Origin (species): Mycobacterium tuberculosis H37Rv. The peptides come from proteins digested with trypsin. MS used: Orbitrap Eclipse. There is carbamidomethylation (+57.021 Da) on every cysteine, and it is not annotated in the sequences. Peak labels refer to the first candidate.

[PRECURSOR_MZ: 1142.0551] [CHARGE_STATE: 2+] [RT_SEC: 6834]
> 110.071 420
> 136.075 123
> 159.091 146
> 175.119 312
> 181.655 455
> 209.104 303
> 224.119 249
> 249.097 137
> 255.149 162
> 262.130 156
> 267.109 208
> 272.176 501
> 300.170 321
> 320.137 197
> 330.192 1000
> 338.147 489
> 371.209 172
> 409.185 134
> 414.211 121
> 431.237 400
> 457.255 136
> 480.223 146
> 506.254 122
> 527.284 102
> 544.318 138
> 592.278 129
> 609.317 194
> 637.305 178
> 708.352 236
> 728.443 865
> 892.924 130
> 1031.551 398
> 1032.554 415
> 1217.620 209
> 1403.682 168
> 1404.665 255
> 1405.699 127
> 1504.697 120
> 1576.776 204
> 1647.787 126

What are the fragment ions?
175.119 -> y1; 431.237 -> y4; 544.318 -> y5; 728.443 -> y7; 1031.551 -> y10; 1217.620 -> y12; 609.317 -> y12++; 1403.682 -> y14; 1504.697 -> y15; 300.170 -> b2; 371.209 -> b3; 637.305 -> b5; 708.352 -> b6; 414.211 -> y4-NH3; 527.284 -> y5-NH3; 272.176 -> a2; 209.104 -> internal-HA; 249.097 -> internal-EH-H2O; 267.109 -> internal-EH; 320.137 -> internal-AEH-H2O; 338.147 -> internal-AEH; 409.185 -> internal-AEHA; 110.071 -> Imm-H; 159.091 -> Imm-W; 1032.554 -> y10 13C

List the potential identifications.
WLAEHAATGEADSTDALIGAQR
Match confidence: high

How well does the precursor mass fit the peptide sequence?
Theoretical m/z 1142.0536; mass error +1.3 ppm.

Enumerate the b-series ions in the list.
b2, b3, b5 and b6.

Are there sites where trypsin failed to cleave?
No.

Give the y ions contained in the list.
y1, y4, y5, y7, y10, y12, y14 and y15.